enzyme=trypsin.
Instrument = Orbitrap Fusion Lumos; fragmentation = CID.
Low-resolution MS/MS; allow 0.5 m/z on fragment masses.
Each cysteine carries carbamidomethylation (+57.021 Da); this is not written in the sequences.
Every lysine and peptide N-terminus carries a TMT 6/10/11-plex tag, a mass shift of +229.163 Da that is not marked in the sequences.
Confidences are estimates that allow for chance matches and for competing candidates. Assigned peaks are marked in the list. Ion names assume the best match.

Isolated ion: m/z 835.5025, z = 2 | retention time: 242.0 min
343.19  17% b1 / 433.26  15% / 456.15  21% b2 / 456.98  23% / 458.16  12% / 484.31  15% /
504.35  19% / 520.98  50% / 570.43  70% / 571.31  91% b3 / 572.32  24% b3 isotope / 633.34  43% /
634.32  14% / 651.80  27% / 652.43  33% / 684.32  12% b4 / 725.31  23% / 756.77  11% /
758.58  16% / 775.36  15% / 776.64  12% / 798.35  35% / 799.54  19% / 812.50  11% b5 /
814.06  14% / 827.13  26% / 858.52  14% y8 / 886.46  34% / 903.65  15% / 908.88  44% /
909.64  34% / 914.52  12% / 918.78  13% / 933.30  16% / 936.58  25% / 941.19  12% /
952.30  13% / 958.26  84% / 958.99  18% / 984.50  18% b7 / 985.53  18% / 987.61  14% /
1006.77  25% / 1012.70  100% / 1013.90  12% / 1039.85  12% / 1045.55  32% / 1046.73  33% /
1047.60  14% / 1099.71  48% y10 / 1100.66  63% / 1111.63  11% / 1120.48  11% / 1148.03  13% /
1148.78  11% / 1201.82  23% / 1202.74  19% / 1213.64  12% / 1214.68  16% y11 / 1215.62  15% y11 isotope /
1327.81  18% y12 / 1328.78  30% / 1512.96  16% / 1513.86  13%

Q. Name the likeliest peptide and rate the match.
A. ILDLQTAVEALVR, probability 0.99

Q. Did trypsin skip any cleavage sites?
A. Missed sites: 0.

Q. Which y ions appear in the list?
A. y8, y10, y11 and y12.

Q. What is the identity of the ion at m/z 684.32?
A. Identity of m/z 684.32: b4 - the first 4 residues (ILDL), charge 1+.